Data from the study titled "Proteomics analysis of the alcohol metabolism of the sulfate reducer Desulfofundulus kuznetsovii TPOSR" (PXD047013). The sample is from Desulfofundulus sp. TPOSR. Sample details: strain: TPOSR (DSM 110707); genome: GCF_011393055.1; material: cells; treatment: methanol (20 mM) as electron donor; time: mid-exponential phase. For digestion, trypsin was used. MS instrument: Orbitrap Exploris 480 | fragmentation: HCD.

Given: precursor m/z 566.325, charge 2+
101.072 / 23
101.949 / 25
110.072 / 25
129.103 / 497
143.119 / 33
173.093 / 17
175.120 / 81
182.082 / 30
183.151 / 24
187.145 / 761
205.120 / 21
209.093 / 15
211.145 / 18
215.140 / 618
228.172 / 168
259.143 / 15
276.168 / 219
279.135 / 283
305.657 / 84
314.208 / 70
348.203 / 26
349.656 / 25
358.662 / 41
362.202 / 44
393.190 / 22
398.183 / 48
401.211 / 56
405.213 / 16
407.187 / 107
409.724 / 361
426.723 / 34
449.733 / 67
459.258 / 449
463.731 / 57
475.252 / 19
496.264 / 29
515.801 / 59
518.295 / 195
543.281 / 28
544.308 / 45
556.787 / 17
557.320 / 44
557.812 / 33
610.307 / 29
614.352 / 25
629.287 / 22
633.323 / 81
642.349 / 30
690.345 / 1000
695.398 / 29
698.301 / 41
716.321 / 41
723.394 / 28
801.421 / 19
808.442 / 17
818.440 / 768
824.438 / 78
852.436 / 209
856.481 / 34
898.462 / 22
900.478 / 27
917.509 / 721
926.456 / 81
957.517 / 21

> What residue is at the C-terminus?
The residue is arginine (R).

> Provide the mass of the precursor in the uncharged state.
1130.635 Da, i.e. (m/z − 1.00728) × 2.

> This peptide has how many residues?
10 residues long.

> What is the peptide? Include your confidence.
TIVKGDLETR, 0.99

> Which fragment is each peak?
175.120 → y1
187.145 → a2
215.140 → b2
228.172 → internal-VK
259.143 → y2-NH3
276.168 → y2
314.208 → b3
401.211 → y7-NH3^2
405.213 → y3
409.724 → y7^2
459.258 → y8^2
515.801 → y9^2
518.295 → y4
557.320 → precursor-H2O^2
557.812 → precursor-NH3^2
614.352 → b6
633.323 → y5
690.345 → y6
801.421 → y7-NH3
818.440 → y7
856.481 → b8
900.478 → y8-NH3
917.509 → y8

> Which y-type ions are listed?
y1, y2, y3, y4, y5, y6, y7, y8 and y9.

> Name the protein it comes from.
AAA domain-containing protein (SAMN02745219_02353, A0A1M6IJX8, Desulfofundulus thermosubterraneus), residues 166 to 175.

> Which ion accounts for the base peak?
Assignment for m/z 690.345: y6, i.e. the last 6 residues (GDLETR), charge 1+.

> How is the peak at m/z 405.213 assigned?
Ion y3 is the peak at m/z 405.213: the last 3 residues (ETR), charge 1+.